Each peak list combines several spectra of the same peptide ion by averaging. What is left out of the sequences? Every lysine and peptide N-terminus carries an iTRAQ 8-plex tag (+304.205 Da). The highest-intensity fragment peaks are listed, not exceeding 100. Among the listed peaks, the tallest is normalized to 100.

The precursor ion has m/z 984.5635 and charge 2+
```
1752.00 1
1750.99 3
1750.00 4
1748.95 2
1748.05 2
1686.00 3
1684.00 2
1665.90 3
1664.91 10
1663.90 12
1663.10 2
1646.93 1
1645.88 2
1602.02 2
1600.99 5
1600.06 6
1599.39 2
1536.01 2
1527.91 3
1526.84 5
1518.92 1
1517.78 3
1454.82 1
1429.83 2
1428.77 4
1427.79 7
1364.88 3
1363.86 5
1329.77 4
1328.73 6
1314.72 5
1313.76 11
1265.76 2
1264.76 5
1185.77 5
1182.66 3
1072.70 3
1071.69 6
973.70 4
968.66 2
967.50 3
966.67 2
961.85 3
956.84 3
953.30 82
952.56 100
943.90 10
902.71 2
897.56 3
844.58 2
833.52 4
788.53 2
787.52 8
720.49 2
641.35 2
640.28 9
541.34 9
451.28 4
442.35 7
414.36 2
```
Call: HVVFGQVIEGM[Oxidation]K
Confidence in the match: near certain
Theoretical neutral mass: 1967.1124 Da; Intensity explained: 26%; Bonds covered: 8 of 11; Taxon: Arabidopsis thaliana
Fragment assignments: a(1) = 414.36; b(1) = 442.35; y(1) = 451.28; b(2) = 541.34; b(3) = 640.28; b(3) M+1 = 641.35; b(4) = 787.52; b(4) M+1 = 788.53; b(5) = 844.58; y(5) = 897.56; b(7) = 1071.69; b(7) M+1 = 1072.70; b(9) = 1313.76; b(9) M+1 = 1314.72; y(9) = 1328.73; y(9) M+1 = 1329.77; y(10) = 1427.79; y(10) M+1 = 1428.77; b(11) = 1517.78; b(11) M+1 = 1518.92; y(11) = 1526.84; y(11) M+1 = 1527.91

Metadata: The origin of the sample is Arabidopsis thaliana. Fragmentation | CID. The fragment scans are low resolution (about ±0.5 m/z).